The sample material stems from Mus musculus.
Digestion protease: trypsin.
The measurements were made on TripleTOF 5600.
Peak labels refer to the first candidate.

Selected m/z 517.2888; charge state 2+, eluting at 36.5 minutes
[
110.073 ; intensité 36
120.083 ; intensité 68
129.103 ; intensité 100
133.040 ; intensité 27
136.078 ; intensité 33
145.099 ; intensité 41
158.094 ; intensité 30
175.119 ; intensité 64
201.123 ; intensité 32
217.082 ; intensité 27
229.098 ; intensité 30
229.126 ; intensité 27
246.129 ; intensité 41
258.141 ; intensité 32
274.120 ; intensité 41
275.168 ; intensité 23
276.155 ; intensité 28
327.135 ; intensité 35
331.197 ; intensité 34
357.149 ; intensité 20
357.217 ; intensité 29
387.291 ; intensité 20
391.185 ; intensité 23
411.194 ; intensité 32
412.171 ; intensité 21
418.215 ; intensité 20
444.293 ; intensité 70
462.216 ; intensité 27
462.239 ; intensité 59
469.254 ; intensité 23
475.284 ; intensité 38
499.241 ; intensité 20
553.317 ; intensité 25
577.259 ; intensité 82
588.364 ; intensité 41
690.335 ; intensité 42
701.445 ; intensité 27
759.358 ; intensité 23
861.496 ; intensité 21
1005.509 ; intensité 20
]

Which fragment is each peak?
275.168: y2, 475.284: y4, 588.364: y5, 701.445: y6, 258.141: y2-17, 145.099: a2, 133.040: imm C(cam)

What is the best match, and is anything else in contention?
TAC(cam)ILSLQK
Posterior probability: 99%
Other possibilities: n/a

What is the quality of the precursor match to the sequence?
That is an error of -0.7 ppm, since the calculated m/z is 517.2892.

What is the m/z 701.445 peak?
At m/z 701.445 the ion is y6, which denotes the last 6 residues (ILSLQK), charge 1+.